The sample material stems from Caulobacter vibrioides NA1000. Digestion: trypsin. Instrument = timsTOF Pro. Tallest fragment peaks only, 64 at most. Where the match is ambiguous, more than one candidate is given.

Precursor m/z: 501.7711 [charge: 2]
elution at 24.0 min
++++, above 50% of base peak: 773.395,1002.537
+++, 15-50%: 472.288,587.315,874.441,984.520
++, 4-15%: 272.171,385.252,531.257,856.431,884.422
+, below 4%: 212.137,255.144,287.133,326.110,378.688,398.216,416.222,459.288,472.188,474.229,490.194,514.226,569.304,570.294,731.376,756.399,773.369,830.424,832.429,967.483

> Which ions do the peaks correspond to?
y2 272.17 | y3 385.25 | y4 472.29 | y5 587.32 | y6 773.40 | y7 874.44 | b4 531.26 | b6 731.38 | y2-NH3 255.14 | y5-H2O 569.30 | y5-NH3 570.29 | y6-NH3(2+) 378.69 | y7-H2O 856.43 | b2-H2O 212.14 | b3-H2O 398.22 | b4-NH3 514.23 | precursor 1002.54 | internal-TWDS 490.19

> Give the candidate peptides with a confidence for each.
1) KTWDSLPR - confident, 99%